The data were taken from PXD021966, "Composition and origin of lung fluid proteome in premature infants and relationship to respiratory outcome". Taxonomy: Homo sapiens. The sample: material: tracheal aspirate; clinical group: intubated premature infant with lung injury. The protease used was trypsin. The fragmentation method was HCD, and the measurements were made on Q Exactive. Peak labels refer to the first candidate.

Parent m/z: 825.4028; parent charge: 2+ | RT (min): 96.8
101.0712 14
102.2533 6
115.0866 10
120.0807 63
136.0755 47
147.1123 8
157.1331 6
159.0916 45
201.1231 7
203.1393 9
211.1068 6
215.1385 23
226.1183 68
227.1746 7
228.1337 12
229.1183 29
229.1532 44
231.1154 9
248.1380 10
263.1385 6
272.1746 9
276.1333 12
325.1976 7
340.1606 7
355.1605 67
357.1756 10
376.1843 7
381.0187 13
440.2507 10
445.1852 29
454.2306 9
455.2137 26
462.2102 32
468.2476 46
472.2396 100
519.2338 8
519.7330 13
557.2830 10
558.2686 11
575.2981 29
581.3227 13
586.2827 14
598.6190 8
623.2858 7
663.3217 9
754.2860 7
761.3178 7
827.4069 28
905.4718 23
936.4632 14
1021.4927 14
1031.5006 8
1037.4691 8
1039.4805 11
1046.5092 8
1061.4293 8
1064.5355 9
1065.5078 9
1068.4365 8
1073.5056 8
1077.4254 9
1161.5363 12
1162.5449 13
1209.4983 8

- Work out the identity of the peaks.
  y(4) 472.2396, internal-PQ 226.1183, internal-PQE 355.1605, imm(F) 120.0807, imm(W) 159.0916, b(3) 462.2102, b(3)-NH3 445.1852, b(4) 575.2981, y(2)-H2O 229.1183, y(4)-NH3 455.2137, y(5) 586.2827, a(1) 101.0712, b(7) 936.4632, b(9)-NH3 isotope 1162.5449, b(2) 276.1333, b(9)-NH3 1161.5363, internal-VQ 228.1337, b(4)-NH3 558.2686, a(2) 248.1380, b(4)-H2O 557.2830, y(3)-H2O 357.1756, y(4)-H2O 454.2306, b(8) 1064.5355, b(8)-H2O 1046.5092, internal-QNP 340.1606, internal-IFD 376.1843

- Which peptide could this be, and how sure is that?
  {"QFWIFDVQNPQEV": "99%"}